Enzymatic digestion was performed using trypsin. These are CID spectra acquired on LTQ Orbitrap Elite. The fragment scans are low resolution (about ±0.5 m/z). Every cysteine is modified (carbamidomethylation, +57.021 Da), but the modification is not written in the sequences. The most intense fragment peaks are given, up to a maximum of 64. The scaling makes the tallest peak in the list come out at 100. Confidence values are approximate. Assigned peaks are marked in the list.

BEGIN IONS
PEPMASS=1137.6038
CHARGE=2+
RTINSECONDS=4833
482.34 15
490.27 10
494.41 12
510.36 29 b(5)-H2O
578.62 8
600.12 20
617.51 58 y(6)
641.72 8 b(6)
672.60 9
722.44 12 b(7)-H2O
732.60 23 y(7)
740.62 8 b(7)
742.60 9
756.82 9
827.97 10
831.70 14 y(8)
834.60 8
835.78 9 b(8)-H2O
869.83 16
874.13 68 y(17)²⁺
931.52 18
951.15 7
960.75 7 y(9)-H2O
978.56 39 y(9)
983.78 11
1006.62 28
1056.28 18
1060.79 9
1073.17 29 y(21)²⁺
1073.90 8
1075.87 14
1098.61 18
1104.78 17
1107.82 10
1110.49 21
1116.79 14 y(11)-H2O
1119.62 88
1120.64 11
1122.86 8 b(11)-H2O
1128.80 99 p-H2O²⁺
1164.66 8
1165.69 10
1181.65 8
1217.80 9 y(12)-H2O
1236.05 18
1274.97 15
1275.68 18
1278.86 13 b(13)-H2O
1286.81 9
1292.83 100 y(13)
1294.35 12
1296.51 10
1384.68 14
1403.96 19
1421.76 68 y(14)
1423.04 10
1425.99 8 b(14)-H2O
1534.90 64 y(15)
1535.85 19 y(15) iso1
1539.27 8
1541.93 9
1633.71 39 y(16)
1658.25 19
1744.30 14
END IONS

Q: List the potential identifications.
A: ELGIDIVIEGTGVFVDREGAGK [99%]

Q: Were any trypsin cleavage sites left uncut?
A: Missed sites: 1, after R17.

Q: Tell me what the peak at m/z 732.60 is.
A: Ion y(7) is the peak at m/z 732.60: the last 7 residues (DREGAGK), charge 1+.